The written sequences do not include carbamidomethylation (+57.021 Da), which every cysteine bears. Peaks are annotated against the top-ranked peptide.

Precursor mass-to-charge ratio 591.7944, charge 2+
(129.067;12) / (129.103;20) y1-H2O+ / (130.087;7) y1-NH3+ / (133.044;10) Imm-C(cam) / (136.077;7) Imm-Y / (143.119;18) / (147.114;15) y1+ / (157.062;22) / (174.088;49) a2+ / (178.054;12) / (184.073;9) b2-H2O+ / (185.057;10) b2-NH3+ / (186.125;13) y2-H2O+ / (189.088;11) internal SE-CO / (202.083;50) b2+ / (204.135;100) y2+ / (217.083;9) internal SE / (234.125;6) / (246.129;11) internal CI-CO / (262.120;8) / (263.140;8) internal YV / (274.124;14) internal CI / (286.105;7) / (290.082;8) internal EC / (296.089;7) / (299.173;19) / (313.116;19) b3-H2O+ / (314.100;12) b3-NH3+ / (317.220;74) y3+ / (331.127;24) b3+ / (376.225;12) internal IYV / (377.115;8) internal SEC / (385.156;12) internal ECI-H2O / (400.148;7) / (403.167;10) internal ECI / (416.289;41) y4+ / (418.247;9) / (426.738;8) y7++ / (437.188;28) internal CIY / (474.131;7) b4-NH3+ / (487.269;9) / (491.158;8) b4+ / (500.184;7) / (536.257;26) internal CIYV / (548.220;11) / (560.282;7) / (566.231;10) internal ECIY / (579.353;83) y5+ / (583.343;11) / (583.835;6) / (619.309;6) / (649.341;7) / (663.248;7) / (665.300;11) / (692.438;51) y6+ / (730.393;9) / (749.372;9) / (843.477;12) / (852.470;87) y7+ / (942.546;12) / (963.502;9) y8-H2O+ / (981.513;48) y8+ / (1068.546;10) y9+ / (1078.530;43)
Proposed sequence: NSECIYVIGK
Confidence in the match: 99%
Modified residues: only the fixed ones
Monoisotopic mass: 1181.5751 Da
Explained intensity: 76%
Neutral mass: 1181.574 Da
Stretches of unproven order: none

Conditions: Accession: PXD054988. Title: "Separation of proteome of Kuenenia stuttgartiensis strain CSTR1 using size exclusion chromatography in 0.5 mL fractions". Sample organism: Candidatus Kuenenia stuttgartensis. Sample details: run type: fraction series; strain: CSTR1; material: cell extract; extract: size exclusion fraction F4 (0.5 mL); fraction: F4. Digestion enzyme: trypsin. Spectra were acquired by HCD fragmentation; the instrument was Orbitrap Fusion.